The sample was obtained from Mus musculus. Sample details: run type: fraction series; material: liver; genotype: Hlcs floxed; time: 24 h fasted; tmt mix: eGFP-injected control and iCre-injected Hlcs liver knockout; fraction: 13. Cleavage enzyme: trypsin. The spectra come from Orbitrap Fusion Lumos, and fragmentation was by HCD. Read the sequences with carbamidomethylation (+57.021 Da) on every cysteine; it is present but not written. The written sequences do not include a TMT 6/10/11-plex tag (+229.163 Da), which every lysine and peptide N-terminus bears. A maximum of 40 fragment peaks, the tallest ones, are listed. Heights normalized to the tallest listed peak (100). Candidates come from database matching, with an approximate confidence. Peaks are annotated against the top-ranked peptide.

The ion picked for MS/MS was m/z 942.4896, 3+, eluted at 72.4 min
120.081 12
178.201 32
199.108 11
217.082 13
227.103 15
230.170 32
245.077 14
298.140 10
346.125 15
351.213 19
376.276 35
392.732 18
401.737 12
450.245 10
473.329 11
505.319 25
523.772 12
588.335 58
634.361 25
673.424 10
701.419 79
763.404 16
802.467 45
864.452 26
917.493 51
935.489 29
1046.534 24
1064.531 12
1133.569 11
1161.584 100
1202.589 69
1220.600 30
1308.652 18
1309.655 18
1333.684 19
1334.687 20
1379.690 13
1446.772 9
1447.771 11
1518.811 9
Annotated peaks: 376.276 = y1+, 505.319 = y2+, 634.361 = y3+, 763.404 = y4+, 864.452 = y5+, 935.489 = y6+, 1064.531 = y7+, 1161.584 = y8+, 1308.652 = y9+, 1379.690 = y10+, 588.335 = b4+, 701.419 = b5+, 802.467 = b6+, 917.493 = b7+, 1046.534 = b8+, 1133.569 = b9+, 1220.600 = b10+, 1333.684 = b11+, 1446.772 = b12+, 1202.589 = b10-H2O+, 673.424 = a5+, 199.108 = internal PE-CO, 217.082 = internal TD, 227.103 = internal PE, 245.077 = internal DE, 298.140 = internal PEA, 346.125 = internal TDE, 120.081 = imm(F), 230.170 = cleaved tag, 1309.655 = y9+ M+1, 1334.687 = b11+ M+1, 1447.771 = b12+ M+1
Candidate: GGPFLTDESSLLAFPEATEEEK (very high)
Theoretical neutral mass: 2824.4424 Da; Intensity explained: 88%; Bond coverage: 18 of 21; Cleavage: one end was not made by the enzyme